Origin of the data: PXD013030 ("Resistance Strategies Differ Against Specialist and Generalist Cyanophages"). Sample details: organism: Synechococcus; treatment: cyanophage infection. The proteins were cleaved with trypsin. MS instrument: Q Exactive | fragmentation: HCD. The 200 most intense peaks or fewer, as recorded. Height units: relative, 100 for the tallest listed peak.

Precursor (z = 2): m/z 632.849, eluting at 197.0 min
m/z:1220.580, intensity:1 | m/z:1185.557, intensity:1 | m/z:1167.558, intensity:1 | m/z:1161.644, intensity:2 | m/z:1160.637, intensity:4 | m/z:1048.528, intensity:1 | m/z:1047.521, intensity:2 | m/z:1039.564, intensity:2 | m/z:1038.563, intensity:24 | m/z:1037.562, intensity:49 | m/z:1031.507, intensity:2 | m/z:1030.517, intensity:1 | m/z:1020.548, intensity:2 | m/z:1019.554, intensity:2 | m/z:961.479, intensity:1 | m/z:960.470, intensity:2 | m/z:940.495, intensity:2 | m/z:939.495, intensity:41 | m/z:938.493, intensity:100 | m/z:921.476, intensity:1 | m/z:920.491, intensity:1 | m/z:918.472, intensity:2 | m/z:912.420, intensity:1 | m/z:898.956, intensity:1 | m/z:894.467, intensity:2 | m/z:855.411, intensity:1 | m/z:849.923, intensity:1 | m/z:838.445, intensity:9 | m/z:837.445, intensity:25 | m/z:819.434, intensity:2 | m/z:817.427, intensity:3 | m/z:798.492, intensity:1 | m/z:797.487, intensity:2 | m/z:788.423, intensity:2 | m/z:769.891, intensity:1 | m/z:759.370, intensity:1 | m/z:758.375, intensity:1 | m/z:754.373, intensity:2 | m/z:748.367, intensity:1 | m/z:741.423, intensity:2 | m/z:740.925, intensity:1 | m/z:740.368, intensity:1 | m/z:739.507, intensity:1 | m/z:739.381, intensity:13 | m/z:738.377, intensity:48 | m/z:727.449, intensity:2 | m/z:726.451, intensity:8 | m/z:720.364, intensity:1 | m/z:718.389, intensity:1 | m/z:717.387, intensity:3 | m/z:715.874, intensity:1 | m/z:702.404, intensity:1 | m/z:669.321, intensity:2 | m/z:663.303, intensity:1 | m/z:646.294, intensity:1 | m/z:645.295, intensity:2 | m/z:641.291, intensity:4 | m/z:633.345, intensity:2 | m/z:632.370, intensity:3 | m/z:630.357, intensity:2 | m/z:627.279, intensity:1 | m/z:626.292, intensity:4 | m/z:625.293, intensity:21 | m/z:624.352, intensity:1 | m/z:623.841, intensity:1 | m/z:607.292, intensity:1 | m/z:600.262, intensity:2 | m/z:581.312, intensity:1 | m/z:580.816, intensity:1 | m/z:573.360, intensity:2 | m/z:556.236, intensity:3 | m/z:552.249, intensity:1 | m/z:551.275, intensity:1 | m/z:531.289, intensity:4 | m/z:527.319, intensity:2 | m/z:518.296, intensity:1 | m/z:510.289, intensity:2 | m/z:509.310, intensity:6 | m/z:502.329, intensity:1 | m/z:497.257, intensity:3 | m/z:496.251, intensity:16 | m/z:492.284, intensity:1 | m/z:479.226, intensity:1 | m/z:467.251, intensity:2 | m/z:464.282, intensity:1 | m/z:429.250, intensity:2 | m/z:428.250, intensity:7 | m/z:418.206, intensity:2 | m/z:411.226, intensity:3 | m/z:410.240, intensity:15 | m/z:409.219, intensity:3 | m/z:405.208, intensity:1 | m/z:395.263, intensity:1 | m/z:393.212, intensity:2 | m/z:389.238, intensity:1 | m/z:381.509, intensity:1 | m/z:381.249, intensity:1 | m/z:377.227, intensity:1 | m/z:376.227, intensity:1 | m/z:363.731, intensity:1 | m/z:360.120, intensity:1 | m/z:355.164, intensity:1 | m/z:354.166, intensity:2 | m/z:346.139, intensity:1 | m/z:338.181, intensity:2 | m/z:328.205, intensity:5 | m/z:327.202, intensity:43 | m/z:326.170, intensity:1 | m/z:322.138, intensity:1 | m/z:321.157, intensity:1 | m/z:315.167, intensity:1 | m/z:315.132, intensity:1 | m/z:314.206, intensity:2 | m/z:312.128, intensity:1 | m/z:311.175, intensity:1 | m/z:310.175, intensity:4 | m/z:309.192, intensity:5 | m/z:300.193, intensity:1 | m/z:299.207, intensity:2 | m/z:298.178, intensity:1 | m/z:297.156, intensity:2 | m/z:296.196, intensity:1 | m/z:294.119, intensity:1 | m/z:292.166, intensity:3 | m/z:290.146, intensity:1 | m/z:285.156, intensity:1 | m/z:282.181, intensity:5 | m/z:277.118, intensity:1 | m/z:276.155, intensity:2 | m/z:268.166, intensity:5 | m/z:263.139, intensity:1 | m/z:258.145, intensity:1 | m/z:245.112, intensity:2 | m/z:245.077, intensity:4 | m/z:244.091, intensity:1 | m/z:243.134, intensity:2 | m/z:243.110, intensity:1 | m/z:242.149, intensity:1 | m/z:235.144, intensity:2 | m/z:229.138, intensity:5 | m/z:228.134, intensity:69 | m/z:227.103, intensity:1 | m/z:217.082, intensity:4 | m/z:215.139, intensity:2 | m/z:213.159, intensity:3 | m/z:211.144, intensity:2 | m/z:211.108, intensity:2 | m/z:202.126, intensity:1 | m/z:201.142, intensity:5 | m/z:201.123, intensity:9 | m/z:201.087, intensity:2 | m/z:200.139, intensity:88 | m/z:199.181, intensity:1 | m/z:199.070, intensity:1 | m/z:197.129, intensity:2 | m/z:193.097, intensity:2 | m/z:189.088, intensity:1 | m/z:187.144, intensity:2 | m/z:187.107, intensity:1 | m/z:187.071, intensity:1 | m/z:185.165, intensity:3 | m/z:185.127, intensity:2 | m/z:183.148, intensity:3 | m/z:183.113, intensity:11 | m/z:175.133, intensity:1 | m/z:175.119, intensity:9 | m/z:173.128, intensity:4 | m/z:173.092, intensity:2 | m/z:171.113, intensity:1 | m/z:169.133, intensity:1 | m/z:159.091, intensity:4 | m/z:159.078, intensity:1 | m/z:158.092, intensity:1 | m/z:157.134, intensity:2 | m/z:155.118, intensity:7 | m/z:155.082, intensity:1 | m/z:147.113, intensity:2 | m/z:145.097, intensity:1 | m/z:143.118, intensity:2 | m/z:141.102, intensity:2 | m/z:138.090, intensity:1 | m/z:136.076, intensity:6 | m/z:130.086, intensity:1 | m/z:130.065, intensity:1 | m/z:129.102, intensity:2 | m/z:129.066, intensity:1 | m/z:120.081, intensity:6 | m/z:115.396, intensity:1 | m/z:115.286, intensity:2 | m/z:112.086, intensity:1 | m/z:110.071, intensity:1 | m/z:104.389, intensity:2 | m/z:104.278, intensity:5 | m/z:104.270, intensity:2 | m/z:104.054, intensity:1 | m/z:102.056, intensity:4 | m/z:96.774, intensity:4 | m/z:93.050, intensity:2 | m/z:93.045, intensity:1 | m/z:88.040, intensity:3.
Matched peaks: 938.493: y8; 200.139: a2; 228.134: b2; 1037.562: y9; 738.377: y6; 327.202: b3; 939.495: y8 isotope; 837.445: y7; 1038.563: y9 isotope; 625.293: y5; 496.251: y4; 410.240: b4-H2O; 739.381: y6 isotope; 183.113: internal VT-H2O; 175.119: y1; 201.123: internal VT; 838.445: y7 isotope; 428.250: b4; 509.310: b5-H2O; 136.076: immonium Y; 328.205: b3 isotope; 282.181: internal VTV-H2O; 309.192: b3-H2O; 229.138: b2 isotope; 201.142: a2 isotope; 310.175: b3-NH3; 626.292: y5 isotope; 102.056: immonium E; 217.082: internal ES; 173.128: internal VT-CO; 411.226: b4-NH3; 185.165: internal LV-CO; 409.219: y3; 213.159: internal LV; 497.257: y4 isotope; 299.207: a3; 510.289: b5-NH3; 338.181: y2; 527.319: b5; 211.108: b2-NH3; 243.134: internal IE; 940.495: y8 2nd isotope; 1039.564: y9 2nd isotope; 429.250: b4 isotope; 819.434: y7-H2O; 215.139: internal IE-CO; 1019.554: y9-H2O; 314.206: internal LVT; 296.196: internal LVT-H2O; 311.175: b3-NH3 isotope; 920.491: y8-H2O; 158.092: y1-NH3; 300.193: internal VTV; 479.226: y4-NH3; 720.364: y6-H2O; 623.841: parent-H2O++; 189.088: internal ES-CO; 321.157: y2-NH3; 199.070: internal ES-H2O; 202.126: internal VT isotope; 112.086: immonium R-NH3; 322.138: internal SAY
ID: NLVTVIESAYR
Chance of being right: 99%
Cleavages seen: 9 of 10; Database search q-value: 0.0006; Precursor neutral mass: 1263.683 Da; Peptide ends: one end was not made by the enzyme; Order not fixed by the main ion series: N1-L2